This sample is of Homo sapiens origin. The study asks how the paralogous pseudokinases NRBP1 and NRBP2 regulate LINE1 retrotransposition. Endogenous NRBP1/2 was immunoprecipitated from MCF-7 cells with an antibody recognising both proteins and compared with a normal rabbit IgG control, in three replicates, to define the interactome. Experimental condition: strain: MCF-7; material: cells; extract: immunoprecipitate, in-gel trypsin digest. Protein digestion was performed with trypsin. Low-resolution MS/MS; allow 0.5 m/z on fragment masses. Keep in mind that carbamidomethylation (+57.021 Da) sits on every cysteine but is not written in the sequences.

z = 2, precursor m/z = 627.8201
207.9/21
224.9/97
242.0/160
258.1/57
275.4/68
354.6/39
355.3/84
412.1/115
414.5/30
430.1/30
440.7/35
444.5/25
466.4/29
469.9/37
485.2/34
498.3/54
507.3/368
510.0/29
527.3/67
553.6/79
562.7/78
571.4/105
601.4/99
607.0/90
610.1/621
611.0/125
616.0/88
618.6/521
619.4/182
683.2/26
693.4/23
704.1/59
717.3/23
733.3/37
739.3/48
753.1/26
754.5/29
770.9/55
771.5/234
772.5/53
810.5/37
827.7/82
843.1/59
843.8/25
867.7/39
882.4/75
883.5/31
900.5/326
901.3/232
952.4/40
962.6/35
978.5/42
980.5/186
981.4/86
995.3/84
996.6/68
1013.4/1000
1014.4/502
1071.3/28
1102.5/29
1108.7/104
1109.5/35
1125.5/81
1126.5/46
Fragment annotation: 275.4 (y_2), 412.1 (y_3), 527.3 (y_4), 771.5 (y_6), 900.5 (y_7), 1013.4 (y_8), 507.3 (y_8(2+)), 571.4 (y_9(2+)), 242.0 (b_2), 355.3 (b_3), 980.5 (b_8), 1108.7 (b_9), 258.1 (y_2-NH3), 754.5 (y_6-NH3), 882.4 (y_7-H2O), 996.6 (y_8-NH3), 466.4 (b_4-H2O), 962.6 (b_8-H2O), 618.6 (precursor-H2O(2+)), 772.5 (y_6 iso1), 901.3 (y_7 iso1), 981.4 (b_8 iso1), 1014.4 (y_8 iso1)
First choice: LQLEE(+14.02)TDHQK, 0.75; else LQLE(+14.02)ETDHQK, 0.10
From protein: Plectin (PLEC, Q15149)
Protein positions: 2330-2339
Species: Homo sapiens
Precursor neutral mass: 1253.626 Da